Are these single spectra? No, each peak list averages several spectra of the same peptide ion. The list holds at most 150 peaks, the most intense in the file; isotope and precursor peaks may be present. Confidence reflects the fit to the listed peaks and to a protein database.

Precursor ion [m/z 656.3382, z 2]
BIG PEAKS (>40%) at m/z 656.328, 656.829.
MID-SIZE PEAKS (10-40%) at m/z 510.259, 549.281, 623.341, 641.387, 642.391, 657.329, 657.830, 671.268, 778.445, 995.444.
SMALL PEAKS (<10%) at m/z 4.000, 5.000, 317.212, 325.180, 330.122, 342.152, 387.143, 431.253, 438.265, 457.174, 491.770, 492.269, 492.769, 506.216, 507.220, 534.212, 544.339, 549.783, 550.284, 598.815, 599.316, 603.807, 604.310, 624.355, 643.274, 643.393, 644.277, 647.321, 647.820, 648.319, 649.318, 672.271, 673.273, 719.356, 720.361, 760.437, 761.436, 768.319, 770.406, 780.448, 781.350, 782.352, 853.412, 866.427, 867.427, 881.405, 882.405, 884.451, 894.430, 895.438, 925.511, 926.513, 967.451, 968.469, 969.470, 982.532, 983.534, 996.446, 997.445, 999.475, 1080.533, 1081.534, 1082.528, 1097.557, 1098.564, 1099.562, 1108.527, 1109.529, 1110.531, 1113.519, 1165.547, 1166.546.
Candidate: DVDGFHPLNIGK [confident, 99%]
Fragment ions:
317.212: y3
325.180: int PLN
330.122: b3
342.152: int GFH
387.143: b4
431.253: y4
438.265: int PLNI
457.174: int DGFH
491.770: y9 2+
492.269: y9 2+ iso1
492.769: y9 2+ iso2
506.216: a5
507.220: a5 iso1
534.212: b5
544.339: y5
549.281: y10 2+
549.783: y10 2+ iso1
550.284: y10 2+ iso2
598.815: y11 2+
599.316: y11 2+ iso1
641.387: y6
642.391: y6 iso1
643.274: a6
643.393: y6 iso2
644.277: a6 iso1
647.321: prec-H2O 2+
647.820: prec-NH3 2+
648.319: prec-NH3 2+ iso1
656.328: prec 2+
656.829: prec 2+ iso1
657.329: prec 2+ iso2
657.830: prec 2+ iso3
671.268: b6
672.271: b6 iso1
673.273: b6 iso2
768.319: b7
778.445: y7
853.412: a8
881.405: b8
882.405: b8 iso1
925.511: y8
926.513: y8 iso1
967.451: a9
968.469: a9 iso1
969.470: a9 iso2
982.532: y9
983.534: y9 iso1
995.444: b9
996.446: b9 iso1
997.445: b9 iso2
1080.533: y10-NH3
1081.534: y10-NH3 iso1
1082.528: y10-NH3 iso2
1097.557: y10
1098.564: y10 iso1
1099.562: y10 iso2
1108.527: b10
1109.529: b10 iso1
1110.531: b10 iso2
1165.547: b11
1166.546: b11 iso1

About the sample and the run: The sample was sourced from Zea mays. Ion dissociation was performed by CID.